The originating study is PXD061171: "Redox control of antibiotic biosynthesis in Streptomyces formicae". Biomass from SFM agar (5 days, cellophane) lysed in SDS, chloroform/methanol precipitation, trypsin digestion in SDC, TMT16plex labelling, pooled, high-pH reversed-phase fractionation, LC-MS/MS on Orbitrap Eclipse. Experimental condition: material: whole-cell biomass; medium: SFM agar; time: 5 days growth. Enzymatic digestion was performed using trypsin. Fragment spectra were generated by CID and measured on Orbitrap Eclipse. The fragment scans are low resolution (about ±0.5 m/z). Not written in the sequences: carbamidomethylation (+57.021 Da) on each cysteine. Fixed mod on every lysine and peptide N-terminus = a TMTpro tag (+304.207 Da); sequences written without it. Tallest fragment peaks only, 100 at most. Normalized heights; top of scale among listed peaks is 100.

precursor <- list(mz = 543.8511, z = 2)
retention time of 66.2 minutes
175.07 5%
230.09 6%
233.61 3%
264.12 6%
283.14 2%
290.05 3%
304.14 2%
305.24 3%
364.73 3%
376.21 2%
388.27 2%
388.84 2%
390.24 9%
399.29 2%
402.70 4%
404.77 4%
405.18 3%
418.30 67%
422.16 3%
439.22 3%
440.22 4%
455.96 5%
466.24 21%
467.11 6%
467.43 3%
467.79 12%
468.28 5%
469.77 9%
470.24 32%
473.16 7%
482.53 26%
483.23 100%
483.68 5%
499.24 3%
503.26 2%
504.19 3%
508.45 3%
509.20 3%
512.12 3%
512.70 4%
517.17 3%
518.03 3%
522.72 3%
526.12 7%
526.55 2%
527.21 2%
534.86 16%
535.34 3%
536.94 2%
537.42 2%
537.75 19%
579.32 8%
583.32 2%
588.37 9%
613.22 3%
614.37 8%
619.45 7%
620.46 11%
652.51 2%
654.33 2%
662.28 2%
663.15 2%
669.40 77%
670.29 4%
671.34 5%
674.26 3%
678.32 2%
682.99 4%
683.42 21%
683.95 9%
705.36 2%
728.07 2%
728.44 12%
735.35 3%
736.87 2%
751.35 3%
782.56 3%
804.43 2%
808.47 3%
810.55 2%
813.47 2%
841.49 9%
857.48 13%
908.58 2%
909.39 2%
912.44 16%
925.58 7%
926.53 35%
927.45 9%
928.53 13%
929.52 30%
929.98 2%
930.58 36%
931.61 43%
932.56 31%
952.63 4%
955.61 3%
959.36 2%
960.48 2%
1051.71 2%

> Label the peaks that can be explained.
175.07: y1+ +R, 669.40: y7+, 418.30: b1+ +L, 614.37: b3+ +PV, 671.34: b4+ +G, 728.44: b5+ +G, 841.49: b6+ +L, 912.44: b7+ +A, 390.24: a1+, 534.86: precursor-H2O++, 670.29: y7+ isotope

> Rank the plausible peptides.
LPVGGLAR [98%]

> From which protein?
CAIB/BAIF family protein (KY5_1733, A0A291Q4T8), residues 45 to 52.

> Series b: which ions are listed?
b1, b3, b4, b5, b6 and b7.

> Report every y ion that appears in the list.
y1 and y7.